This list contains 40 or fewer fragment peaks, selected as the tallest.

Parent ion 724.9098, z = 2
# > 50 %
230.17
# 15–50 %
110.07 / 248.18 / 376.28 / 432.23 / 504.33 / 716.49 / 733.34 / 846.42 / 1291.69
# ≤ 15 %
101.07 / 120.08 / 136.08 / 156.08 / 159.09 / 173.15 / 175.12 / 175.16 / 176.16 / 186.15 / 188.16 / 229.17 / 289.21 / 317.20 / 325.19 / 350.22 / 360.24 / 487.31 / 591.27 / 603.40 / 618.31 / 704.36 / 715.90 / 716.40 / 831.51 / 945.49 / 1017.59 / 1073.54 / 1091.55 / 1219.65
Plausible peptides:
1. [TMT6plex]-SDWDLVQK[TMT6plex]: 99%
Mods: a TMT 6/10/11-plex tag on the N-terminus and a TMT 6/10/11-plex tag on K8 | Precursor mass error: -1.8 ppm | Backbone bonds with an ion: 7 of 7 | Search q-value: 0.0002 | Source protein: Tetraspanin (zgc:64051, I3JW61) | Position in protein: 138-145 | Species: Oreochromis niloticus
What each peak is: {"376.28": "y1", "504.33": "y2", "603.40": "y3", "716.49": "y4", "831.51": "y5", "1017.59": "y6", "317.20": "b1", "432.23": "b2", "618.31": "b3", "733.34": "b4", "846.42": "b5", "945.49": "b6", "1073.54": "b7", "487.31": "y2-NH3", "289.21": "a1", "715.90": "precursor-H2O²⁺", "716.40": "precursor-NH3²⁺", "101.07": "imm(Q)", "159.09": "imm(W)", "230.17": "whole tag"}

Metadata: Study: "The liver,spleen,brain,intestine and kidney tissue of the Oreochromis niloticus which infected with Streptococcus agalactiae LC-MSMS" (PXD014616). The sample analysed here came from Oreochromis niloticus niloticus. Tissue lysis in urea/SDS, reduction, alkylation, trypsin digestion, TMT labelling, pooling, high-pH reversed-phase fractionation, then nanoLC C18 with Q Exactive MS/MS (m/z 350-1300). Experimental condition: fraction: 10. The protease used was trypsin. The mass spectrometer used was Q Exactive, with HCD as the fragmentation method.